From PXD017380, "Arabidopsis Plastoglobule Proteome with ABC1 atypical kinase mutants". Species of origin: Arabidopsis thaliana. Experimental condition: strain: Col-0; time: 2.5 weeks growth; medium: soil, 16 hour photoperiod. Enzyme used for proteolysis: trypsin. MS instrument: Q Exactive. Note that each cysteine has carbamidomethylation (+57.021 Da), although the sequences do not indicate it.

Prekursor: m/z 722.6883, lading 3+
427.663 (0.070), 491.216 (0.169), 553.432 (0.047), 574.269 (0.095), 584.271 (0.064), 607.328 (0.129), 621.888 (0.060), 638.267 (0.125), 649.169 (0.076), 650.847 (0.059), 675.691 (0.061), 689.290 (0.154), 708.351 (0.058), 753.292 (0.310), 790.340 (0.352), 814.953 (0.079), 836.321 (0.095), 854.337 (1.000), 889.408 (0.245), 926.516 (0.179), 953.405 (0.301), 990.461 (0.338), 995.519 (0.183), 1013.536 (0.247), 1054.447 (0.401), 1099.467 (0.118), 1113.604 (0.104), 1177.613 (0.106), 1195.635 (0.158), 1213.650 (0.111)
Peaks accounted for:
mz,ion
491.216,y5
638.267,y6 +M[Oxidation]
753.292,y7 +D
854.337,y8 +T
427.663,y8^2
953.405,y9 +V
1054.447,y10 +T
926.516,b8
1013.536,b9 +S
1213.650,b11 +VT
607.328,b11^2
689.290,y7-64
790.340,y8-64
836.321,y8-18
990.461,y10-64
889.408,y17-18^2
995.519,b9-18
1195.635,b11-18
Call: IKEQLNAESVTVTDM[Oxidation]SGDGR (confidence 0.90)
Chemical formula: C87H148N26O36S
Calculated mass: 2165.0270 Da
Mass error: +7.4 ppm
Explained intensity: 83%
Bond coverage: 8 of 19
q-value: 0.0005
Taxon: Arabidopsis thaliana